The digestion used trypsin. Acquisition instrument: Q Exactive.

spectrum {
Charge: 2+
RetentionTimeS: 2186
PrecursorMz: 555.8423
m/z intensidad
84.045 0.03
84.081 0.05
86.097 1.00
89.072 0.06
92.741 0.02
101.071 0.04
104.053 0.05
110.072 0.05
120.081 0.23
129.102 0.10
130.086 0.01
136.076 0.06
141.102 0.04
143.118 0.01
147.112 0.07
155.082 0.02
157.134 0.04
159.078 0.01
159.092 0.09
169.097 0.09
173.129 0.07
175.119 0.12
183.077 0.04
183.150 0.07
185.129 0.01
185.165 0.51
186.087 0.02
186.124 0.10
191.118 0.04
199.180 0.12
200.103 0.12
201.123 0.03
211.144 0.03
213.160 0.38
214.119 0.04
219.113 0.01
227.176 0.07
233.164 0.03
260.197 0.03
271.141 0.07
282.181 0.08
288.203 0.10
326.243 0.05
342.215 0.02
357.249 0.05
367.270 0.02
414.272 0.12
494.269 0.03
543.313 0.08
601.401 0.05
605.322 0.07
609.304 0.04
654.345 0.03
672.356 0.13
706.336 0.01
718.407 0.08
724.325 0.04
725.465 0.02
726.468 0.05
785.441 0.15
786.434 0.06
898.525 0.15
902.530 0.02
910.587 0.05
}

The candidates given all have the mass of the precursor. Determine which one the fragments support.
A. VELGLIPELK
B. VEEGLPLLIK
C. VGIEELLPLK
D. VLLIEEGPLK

Candidate D. Count of matched b and y ions: 2 for A, 2 for B, 3 for C and 10 for D.

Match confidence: firm, 99%
Annotation: 147.112 [y1], 260.197 [y2], 357.249 [y3], 414.272 [y4], 543.313 [y5], 672.356 [y6], 785.441 [y7], 898.525 [y8], 213.160 [b2], 326.243 [b3], 129.102 [y1-H2O], 130.086 [y1-NH3], 654.345 [y6-H2O], 185.165 [a2], 155.082 [internal GP], 183.150 [internal PL-CO], 199.180 [internal LL-CO], 211.144 [internal PL], 227.176 [internal LL], 84.045 [imm. E-H2O], 84.081 [imm. K-NH3], 86.097 [imm. L/I]